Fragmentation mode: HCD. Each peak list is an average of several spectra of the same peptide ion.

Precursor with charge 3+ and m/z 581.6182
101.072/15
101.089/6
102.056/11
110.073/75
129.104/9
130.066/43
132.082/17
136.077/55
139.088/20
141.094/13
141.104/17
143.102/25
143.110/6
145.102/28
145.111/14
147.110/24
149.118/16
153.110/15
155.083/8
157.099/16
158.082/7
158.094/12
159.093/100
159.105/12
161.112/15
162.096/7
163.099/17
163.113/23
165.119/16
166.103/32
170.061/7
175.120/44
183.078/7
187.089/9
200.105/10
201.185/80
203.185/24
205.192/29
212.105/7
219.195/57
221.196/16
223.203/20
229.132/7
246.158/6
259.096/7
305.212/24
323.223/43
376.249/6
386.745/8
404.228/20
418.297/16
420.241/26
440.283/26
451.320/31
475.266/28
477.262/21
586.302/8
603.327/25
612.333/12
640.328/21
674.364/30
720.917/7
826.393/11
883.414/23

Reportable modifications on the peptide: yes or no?
Yes, namely an iTRAQ 8-plex tag on the N-terminus.

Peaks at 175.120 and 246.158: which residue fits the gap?
A gap of 71.038 fits alanine (A), residue mass 71.037.

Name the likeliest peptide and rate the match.
[iTRAQ8plex]-DGYADGWAQAGTAR
Confidence: firm, 99%

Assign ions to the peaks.
101.072: immonium Q; 136.077: immonium Y; 158.094: y1-NH3+; 159.093: immonium W; 175.120: y1+; 229.132: y2-NH3+; 246.158: y2+; 305.212: cleaved tag; 404.228: y4+; 420.241: b1+; 475.266: y5+; 477.262: b2+; 586.302: y6-NH3+; 603.327: y6+; 612.333: a3+; 640.328: b3+; 674.364: y7+; 826.393: b5+; 883.414: b6+

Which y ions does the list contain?
y1, y2, y4, y5, y6 and y7.

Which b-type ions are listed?
b1, b2, b3, b5 and b6.

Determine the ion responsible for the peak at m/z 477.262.
m/z 477.262 is due to b2+, that is, the first 2 residues (DG), charge 1+.

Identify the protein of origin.
Large ribosomal subunit protein uL6 (rplF, P0AG55), residues 56 to 69.